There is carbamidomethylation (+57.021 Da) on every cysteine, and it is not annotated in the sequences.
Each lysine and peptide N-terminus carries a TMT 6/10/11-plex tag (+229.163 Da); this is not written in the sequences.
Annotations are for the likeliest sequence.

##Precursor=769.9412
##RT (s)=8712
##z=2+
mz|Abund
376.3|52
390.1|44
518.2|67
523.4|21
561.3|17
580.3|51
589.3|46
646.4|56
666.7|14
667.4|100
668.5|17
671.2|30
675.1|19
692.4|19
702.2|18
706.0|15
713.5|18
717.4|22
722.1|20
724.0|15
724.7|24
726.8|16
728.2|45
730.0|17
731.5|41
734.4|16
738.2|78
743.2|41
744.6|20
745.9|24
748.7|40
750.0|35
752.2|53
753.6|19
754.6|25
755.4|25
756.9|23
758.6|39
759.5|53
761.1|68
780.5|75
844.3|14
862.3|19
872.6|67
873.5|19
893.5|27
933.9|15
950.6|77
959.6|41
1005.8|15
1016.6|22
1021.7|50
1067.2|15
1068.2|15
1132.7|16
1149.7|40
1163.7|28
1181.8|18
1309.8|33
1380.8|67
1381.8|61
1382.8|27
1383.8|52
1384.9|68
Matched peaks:
376.3	y1+
523.4	y2+
580.3	y3+
667.4	y4+
780.5	y5+
893.5	y6+
950.6	y7+
1021.7	y8+
1149.7	y9+
390.1	b1+
518.2	b2+
589.3	b3+
646.4	b4+
759.5	b5+
872.6	b6+
959.6	b7+
1016.6	b8+
1163.7	b9+
1132.7	y9-NH3+
561.3	a3+
761.1	parent-H2O++
668.5	y4+ 13C
873.5	b6+ 13C
Top hit: CQAGILSGFK
Reliability: 0.99
Close rivals: none close
Molecular formula: C63[13C]8H117N15[15N]2O18S
Order not fixed by the main ion series: none

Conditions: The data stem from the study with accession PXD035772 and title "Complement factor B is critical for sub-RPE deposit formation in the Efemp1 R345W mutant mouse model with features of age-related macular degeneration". The sample was obtained from Mus musculus. The study tests whether alternative complement pathway factor B (Cfb) is needed for sub-RPE deposit formation in Efemp1 R345W knock-in mice, a model with features of age-related macular degeneration. Eye proteomes from aged mice of different genotypes were compared by TMT11 multiplexed quantitative proteomics. All runs are fractions of one pooled labelled sample. Proteolytic enzyme: trypsin. Fragmentation: CID; instrument: Orbitrap Fusion Lumos. Fragments were measured at unit resolution, so match them within 0.5 m/z.